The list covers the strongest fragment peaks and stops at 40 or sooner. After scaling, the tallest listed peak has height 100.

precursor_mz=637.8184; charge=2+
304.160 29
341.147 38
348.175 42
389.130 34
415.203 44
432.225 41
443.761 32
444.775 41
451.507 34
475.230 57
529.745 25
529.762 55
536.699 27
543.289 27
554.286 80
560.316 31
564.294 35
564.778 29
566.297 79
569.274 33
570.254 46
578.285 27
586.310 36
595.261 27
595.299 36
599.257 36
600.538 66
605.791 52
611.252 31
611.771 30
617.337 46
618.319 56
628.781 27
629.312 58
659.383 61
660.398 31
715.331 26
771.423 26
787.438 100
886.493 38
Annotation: 304.160 (y2), 389.130 (b4), 432.225 (y3), 443.761 (y7^2), 543.289 (y4-NH3), 560.316 (y4), 629.312 (parent-NH3^2), 659.383 (y5), 715.331 (b7), 787.438 (y6), 886.493 (y7)
Potential peptides:
1) GSDEVQVKQER [confident, 99%]
Formula: C51H87N17O21; Calculated monoisotopic mass: 1273.6262 Da; Mass error: -3.1 ppm; Explained intensity: 29%; Bond coverage: 6 of 10; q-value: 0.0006; Species: Bos taurus; Precursor neutral mass: 1273.622 Da; Specificity: one end was not made by the enzyme

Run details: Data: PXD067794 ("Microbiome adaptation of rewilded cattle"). Sample organism: Bos taurus. The study examines the gut microbiome of a herd of rewilded cattle foraging on forest plants, grasses and seaweeds, using metagenomics, metaproteomics and plant DNA sequencing. Faecal samples from one collection period were analysed by metaproteomics to see which forages are digested and how microbial functions look. Enzyme used for proteolysis: trypsin. These spectra were measured on timsTOF Pro.